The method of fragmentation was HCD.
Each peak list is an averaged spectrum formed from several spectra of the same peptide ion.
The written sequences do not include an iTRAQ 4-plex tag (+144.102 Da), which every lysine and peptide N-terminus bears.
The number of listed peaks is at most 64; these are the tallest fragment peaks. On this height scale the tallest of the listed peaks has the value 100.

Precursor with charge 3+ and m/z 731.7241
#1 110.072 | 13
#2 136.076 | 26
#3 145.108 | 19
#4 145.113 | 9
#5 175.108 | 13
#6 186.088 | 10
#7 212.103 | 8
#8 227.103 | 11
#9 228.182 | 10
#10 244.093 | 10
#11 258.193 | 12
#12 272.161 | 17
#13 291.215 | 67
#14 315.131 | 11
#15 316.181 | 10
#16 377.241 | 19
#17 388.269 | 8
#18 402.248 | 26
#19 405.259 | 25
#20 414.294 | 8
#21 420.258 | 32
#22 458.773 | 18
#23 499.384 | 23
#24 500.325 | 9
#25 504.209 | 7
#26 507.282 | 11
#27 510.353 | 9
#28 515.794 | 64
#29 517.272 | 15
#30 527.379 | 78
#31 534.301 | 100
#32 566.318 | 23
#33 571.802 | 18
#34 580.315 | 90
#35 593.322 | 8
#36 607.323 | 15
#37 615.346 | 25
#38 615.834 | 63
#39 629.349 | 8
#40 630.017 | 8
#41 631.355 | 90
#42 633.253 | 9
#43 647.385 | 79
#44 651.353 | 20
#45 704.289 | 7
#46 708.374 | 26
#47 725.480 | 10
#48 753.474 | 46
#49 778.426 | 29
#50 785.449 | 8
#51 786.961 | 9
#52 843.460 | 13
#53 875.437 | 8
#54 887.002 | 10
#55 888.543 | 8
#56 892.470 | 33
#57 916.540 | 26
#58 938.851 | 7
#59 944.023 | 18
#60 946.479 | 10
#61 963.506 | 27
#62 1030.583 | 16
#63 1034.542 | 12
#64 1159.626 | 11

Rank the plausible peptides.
{"RLIPEYNEAANMLNEK": "near certain, 99%"}

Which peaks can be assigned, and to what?
136.08: immonium Y
145.11: intact tag
186.09: internal AN
227.10: internal PE
244.09: internal NE
291.22: y1
315.13: internal NEA
377.24: b5^2
402.25: y2-H2O
414.29: b2
420.26: y2
458.77: b6^2
499.38: a3
504.21: internal PEYN
507.28: b7-NH3^2
510.35: b3-NH3
515.79: b7^2
517.27: y3-NH3
527.38: b3
534.30: y3
571.80: b8-NH3^2
580.32: b8^2
607.32: b9-NH3^2
615.83: b9^2
633.25: internal PEYNE
647.39: y4
651.35: b10^2
704.29: internal PEYNEA
708.37: b11^2
725.48: a5
753.47: b5
778.43: y5
875.44: y6-NH3
888.54: a6
892.47: y6
916.54: b6
946.48: y7-NH3
963.51: y7
1030.58: b7
1034.54: y8
1159.63: b8

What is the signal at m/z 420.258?
Peak at m/z 420.258, assigned y2: the last 2 residues (EK), charge 1+.

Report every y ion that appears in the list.
y1, y2, y3, y4, y5, y6, y7 and y8.

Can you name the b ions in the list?
b2, b3, b5, b6, b7, b8, b9, b10 and b11.